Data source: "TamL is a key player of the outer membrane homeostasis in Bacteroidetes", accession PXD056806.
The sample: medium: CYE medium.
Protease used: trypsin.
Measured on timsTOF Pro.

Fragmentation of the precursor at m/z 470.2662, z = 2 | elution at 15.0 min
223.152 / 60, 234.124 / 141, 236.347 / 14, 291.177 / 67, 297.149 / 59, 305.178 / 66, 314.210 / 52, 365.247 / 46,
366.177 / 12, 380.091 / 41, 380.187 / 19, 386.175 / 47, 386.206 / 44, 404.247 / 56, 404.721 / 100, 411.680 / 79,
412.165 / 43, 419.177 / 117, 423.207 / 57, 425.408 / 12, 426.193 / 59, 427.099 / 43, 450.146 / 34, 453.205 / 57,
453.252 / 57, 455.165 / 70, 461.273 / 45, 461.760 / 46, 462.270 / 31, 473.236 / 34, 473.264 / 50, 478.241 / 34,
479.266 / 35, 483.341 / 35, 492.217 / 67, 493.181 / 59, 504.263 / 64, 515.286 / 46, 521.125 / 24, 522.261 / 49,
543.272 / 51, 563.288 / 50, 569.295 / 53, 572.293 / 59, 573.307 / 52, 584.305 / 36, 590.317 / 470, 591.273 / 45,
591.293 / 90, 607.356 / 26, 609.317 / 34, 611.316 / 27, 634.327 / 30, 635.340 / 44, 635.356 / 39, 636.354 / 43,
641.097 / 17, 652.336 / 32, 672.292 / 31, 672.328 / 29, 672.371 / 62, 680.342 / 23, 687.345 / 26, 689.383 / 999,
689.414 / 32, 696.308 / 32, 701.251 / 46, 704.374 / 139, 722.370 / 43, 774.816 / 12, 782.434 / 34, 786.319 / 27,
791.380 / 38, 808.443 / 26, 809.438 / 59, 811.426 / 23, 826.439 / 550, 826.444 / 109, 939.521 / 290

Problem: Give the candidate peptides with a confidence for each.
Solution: {"IHVEGVSAK": "99%"}

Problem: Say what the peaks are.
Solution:
689.383,y(7)
590.317,y(6)
704.374,b(7)-18
826.444,y(8)
404.721,y(8)-18(2+)
305.178,y(3)
223.152,a(2)
572.293,y(6)-18
404.247,y(4)
461.760,prec-17(2+)
461.273,y(5)
722.370,b(7)
635.356,b(6)
479.266,b(4)
607.356,a(6)
808.443,y(8)-18
366.177,int. HVE

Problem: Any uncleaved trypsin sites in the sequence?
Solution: The peptide contains none.

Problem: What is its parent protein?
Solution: Uroporphyrinogen-III synthase (SAMN05444388_11178, A0A1M7EYF5), residues 37 to 45 (other genes whose proteins hold it: 1).

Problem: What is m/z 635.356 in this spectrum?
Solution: It is b(6) at m/z 635.356: the first 6 residues (IHVEGV), charge 1+.